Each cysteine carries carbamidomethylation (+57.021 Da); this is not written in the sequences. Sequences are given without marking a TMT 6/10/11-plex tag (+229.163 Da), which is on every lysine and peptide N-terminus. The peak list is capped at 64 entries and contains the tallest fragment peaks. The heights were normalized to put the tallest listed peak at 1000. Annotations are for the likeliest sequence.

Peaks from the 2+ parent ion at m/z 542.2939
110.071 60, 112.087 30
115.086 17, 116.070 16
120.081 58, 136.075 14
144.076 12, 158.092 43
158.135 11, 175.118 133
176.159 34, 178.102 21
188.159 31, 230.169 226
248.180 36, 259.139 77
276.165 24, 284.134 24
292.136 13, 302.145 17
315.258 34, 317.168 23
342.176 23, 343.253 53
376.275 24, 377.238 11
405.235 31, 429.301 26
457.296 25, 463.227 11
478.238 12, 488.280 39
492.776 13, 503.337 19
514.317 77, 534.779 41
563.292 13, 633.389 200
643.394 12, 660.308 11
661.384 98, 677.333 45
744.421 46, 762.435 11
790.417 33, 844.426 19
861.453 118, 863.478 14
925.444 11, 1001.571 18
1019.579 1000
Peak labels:
Imm-R-NH3	112.087
Imm-F	120.081
y1-NH3	158.092
y1	175.118
tag ion	230.169
y2-NH3	259.139
y2	276.165
a1	315.258
b1	343.253
a2	429.301
b2	457.296
b3	514.317
y5-CH4SO	563.292
a4	633.389
b4	661.384
y6-CH4SO	677.333
b5-CH4SO	744.421
Candidate sequences: {"LNGFM[Oxidation]TR": "99%"}
PTMs: oxidation on M5
Chemical formula: C44[13C]4H79N12[15N]O13S
Calculated mass: 1082.5746 Da
Explained intensity: 40%
Backbone bonds with an ion: 6 of 6
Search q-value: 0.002
Neutral mass: 1082.573 Da
Stretches of unproven order: none

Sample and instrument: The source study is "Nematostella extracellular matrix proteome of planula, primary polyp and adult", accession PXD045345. Organism(s): Nematostella vectensis. Sample conditions: material: decellularized mesoglea (extracellular matrix). The proteins had been digested by trypsin. Data acquired on Q Exactive.